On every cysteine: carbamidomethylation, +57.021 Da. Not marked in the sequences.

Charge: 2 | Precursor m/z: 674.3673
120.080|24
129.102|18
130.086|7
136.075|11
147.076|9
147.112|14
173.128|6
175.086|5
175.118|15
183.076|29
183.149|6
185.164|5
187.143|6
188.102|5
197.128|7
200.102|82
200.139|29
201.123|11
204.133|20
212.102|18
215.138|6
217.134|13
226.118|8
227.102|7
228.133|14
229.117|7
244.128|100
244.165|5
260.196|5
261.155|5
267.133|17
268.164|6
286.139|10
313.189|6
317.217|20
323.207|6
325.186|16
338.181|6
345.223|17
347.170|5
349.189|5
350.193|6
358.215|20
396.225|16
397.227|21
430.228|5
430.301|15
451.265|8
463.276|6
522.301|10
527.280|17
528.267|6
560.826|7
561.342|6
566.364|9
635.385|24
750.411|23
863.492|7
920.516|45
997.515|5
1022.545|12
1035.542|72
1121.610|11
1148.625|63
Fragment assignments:
  175.118 y1
  338.181 y2
  451.265 y3
  522.301 y4
  635.385 y5
  750.411 y6
  863.492 y7
  920.516 y8
  1035.542 y9
  1148.625 y10
  200.102 b2
  313.189 b3
  183.076 b2-NH3
  286.139 int. IDG
  136.075 Imm-Y
Peptide: AQIDGLDLALYR [very high, 99%]
Chemical formula: C60H98N16O19; Precursor error: +0.5 ppm; Intensity explained: 40%; Bond coverage: 10 of 11

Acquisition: Enzyme: trypsin. Run on Orbitrap Fusion Lumos, fragmented with HCD.